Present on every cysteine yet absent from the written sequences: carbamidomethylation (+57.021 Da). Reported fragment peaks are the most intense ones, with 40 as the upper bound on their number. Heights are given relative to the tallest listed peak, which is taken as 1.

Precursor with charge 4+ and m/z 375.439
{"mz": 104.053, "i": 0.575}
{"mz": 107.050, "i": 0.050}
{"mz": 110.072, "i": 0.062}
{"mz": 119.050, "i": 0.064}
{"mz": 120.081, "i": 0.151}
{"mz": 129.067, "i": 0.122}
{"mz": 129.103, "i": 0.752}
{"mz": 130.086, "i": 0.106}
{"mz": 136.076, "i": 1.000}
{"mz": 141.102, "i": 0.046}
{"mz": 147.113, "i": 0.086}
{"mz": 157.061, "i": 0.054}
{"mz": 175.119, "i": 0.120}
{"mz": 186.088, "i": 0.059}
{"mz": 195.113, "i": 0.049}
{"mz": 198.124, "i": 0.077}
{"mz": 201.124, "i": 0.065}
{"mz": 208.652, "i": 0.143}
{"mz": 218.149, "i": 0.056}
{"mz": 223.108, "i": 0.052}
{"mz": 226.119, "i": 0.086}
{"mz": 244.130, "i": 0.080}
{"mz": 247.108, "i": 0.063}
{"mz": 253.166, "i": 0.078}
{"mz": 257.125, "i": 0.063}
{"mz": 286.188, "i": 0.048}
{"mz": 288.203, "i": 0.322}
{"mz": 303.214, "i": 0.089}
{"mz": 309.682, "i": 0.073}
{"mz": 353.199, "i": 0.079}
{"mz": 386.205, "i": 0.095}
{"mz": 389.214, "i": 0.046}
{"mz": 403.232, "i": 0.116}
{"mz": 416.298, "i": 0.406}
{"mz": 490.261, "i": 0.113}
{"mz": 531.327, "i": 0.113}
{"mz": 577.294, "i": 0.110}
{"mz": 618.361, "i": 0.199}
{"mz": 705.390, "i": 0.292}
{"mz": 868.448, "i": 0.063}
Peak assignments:
imm(M)	104.053
AG internal	129.067
y1-H2O	129.103
y1-NH3	130.086
imm(Y)	136.076
y1	147.113
GQ internal	186.088
y3++	208.652
DK internal	244.130
AGQ internal	257.125
y2-NH3	286.188
y2	303.214
y5++	309.682
y6++	353.199
y3	416.298
y4	531.327
y5	618.361
y6	705.390
y7	868.448
Putative IDs:
  MDKAGQYSSDLRK - very high
Molecular formula: C62H103N19O22S
Theoretical neutral mass: 1497.7246 Da
Precursor neutral mass: 1497.727 Da
Stretches of unproven order: M1-Q6

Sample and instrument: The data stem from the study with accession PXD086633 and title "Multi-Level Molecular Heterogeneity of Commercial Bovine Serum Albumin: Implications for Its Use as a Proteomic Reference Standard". This one is from Bos taurus. Recorded for this sample: material: commercial serum albumin preparation; commercial source: VWR; extract: reduced, carbamidomethylated, trypsin digest. Cleavage enzyme: trypsin. The fragmentation method was HCD, and the measurements were made on Q Exactive.